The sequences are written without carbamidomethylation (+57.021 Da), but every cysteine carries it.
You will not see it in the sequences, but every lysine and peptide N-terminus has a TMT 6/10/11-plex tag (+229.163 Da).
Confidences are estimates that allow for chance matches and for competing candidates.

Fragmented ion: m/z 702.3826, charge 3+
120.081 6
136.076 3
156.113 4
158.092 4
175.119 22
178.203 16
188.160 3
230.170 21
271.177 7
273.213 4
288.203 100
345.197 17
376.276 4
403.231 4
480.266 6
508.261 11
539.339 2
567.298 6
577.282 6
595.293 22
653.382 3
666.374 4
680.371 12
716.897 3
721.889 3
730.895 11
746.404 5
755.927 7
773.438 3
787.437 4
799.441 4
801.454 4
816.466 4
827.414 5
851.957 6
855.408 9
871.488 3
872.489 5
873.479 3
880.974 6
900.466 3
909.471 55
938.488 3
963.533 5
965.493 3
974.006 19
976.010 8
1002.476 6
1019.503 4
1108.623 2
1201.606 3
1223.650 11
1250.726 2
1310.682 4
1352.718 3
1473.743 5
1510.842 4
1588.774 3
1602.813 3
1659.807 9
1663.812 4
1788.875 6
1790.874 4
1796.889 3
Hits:
  DYSPYFKTIEDLR - 0.99
Modified residues: only the fixed ones
Molecular formula: C92[13C]8H151N19[15N]2O28
Calculated mass: 2104.1247 Da
Precursor mass error: +0.6 ppm
Share of listed intensity explained: 69%
Observed mass: 2104.126 Da
Order not shown by the fragments: P4-Y5
Assignments:
120.081 6 imm F
136.076 3 imm Y
156.113 4 ?
158.092 4 y1-NH3
175.119 22 y1
178.203 16 ?
188.160 3 ?
230.170 21 whole tag
271.177 7 y2-NH3
273.213 4 ?
288.203 100 y2
345.197 17 b1
376.276 4 ?
403.231 4 y3
480.266 6 a2
508.261 11 b2
539.339 2 ?
567.298 6 a3
577.282 6 b3-H2O
595.293 22 b3
653.382 3 ?
666.374 4 ?
680.371 12 b7++
716.897 3 ?
721.889 3 b8-H2O++
730.895 11 b8++
746.404 5 y6
755.927 7 y10++
773.438 3 ?
787.437 4 b9++
799.441 4 y11++
801.454 4 ?
816.466 4 ?
827.414 5 a5
851.957 6 b10++
855.408 9 b5
871.488 3 ?
872.489 5 ?
873.479 3 ?
880.974 6 y12++
900.466 3 b11-H2O++
909.471 55 b11++
938.488 3 ?
963.533 5 ?
965.493 3 ?
974.006 19 ?
976.010 8 ?
1002.476 6 b6
1019.503 4 ?
1108.623 2 ?
1201.606 3 ?
1223.650 11 ?
1250.726 2 y8
1310.682 4 ?
1352.718 3 ?
1473.743 5 ?
1510.842 4 y10
1588.774 3 ?
1602.813 3 ?
1659.807 9 ?
1663.812 4 ?
1788.875 6 ?
1790.874 4 ?
1796.889 3 ?

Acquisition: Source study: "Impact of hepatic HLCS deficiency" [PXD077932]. This one is from Mus musculus. Recorded for this sample: run type: fraction series; material: liver; genotype: Hlcs floxed; time: 24 h fasted; tmt mix: eGFP-injected control and iCre-injected Hlcs liver knockout; fraction: 6. enzyme=trypsin. Recorded with HCD fragmentation (instrument: Orbitrap Fusion Lumos).